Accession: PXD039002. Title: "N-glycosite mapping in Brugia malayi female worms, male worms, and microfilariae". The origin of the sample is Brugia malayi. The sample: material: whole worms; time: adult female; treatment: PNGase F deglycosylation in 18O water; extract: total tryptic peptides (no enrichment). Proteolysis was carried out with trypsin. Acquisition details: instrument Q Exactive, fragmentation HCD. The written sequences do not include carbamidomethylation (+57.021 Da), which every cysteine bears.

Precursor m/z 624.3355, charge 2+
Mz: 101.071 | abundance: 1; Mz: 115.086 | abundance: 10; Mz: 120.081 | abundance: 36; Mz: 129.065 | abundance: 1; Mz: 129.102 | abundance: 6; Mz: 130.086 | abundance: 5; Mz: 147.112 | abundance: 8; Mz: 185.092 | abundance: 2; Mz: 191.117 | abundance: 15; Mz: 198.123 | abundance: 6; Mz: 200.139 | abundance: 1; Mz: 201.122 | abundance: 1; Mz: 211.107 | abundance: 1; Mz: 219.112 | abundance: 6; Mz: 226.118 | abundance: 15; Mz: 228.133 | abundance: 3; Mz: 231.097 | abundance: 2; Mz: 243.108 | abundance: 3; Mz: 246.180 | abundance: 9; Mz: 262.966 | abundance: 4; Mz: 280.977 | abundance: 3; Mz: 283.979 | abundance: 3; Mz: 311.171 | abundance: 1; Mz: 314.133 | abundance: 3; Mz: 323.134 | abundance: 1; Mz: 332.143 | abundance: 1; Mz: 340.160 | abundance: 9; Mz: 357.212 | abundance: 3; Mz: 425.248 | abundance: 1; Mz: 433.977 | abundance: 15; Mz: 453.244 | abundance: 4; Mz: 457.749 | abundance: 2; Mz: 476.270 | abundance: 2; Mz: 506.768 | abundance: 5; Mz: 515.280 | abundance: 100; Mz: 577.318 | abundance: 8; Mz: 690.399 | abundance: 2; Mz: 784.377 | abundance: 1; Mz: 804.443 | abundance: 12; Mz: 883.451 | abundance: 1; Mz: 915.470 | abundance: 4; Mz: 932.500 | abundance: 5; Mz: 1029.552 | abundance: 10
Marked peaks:
m/z 147.112: y1
m/z 246.180: y2
m/z 476.270: y4
m/z 577.318: y5
m/z 690.399: y6
m/z 804.443: y7
m/z 932.500: y8
m/z 1029.552: y9
m/z 515.280: y9 2+
m/z 219.112: b2
m/z 129.102: y1-H2O
m/z 130.086: y1-NH3
m/z 357.212: y3-H2O
m/z 915.470: y8-NH3
m/z 457.749: y8-H2O 2+
m/z 506.768: y9-NH3 2+
m/z 191.117: a2
m/z 198.123: PQ-CO internal
m/z 200.139: NI-CO internal
m/z 226.118: PQ internal
m/z 228.133: NI internal
m/z 231.097: TE internal
m/z 243.108: QN internal
m/z 314.133: TTE-H2O internal
m/z 332.143: TTE internal
m/z 340.160: PQN internal
m/z 453.244: PQNI internal
m/z 101.071: imm. Q
m/z 120.081: imm. F
Top candidate: FAPQNITTEVK
Posterior probability: 0.50
Competing matches: FAPQNLTTEVK (0.50)
Observed mass: 1246.656 Da